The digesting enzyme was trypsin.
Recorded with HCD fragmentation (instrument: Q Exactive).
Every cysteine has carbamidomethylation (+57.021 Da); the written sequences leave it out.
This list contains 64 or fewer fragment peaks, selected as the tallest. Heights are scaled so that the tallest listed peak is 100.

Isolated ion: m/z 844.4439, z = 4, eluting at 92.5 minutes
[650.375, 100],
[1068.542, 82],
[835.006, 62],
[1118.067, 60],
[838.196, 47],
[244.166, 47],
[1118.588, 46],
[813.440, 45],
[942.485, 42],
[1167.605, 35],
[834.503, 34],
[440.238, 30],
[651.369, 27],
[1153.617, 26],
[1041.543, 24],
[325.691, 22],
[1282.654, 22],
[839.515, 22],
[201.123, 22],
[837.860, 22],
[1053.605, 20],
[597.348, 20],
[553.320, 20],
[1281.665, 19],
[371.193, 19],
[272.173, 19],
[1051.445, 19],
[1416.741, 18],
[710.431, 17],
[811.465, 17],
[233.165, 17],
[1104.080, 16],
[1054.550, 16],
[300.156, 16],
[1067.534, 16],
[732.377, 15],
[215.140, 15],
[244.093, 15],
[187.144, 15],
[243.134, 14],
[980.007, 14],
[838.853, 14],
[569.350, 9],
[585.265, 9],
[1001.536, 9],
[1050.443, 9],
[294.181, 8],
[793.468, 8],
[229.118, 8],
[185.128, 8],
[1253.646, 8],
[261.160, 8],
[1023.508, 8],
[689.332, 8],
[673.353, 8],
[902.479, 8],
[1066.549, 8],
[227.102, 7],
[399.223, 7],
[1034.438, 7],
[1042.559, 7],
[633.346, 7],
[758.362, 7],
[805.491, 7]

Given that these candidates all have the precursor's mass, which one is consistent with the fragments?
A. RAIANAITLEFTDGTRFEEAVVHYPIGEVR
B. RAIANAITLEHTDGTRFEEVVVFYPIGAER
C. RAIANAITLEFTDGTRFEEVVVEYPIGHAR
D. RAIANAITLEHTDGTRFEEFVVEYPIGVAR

Candidate C: RAIANAITLEFTDGTRFEEVVVEYPIGHAR.

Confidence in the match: 99%
Peak identities: [(650.375, "y6"), (1068.542, "b19 2+"), (1118.067, "b20 2+"), (813.440, "y7"), (942.485, "y8"), (1167.605, "b21 2+"), (440.238, "y4"), (651.369, "b12 2+"), (1041.543, "y9"), (325.691, "y6 2+"), (1282.654, "y22 2+"), (201.123, "internal EV-CO"), (1053.605, "b10"), (597.348, "b6"), (553.320, "y5"), (1281.665, "b23 2+"), (1416.741, "b13"), (710.431, "b7"), (811.465, "b8"), (1067.534, "b29 3+"), (215.140, "internal IT"), (187.144, "internal IT-CO"), (243.134, "internal LE"), (980.007, "y17 2+"), (569.350, "a6"), (793.468, "b8-H2O"), (229.118, "internal EV"), (185.128, "internal AI"), (633.346, "y6-NH3")]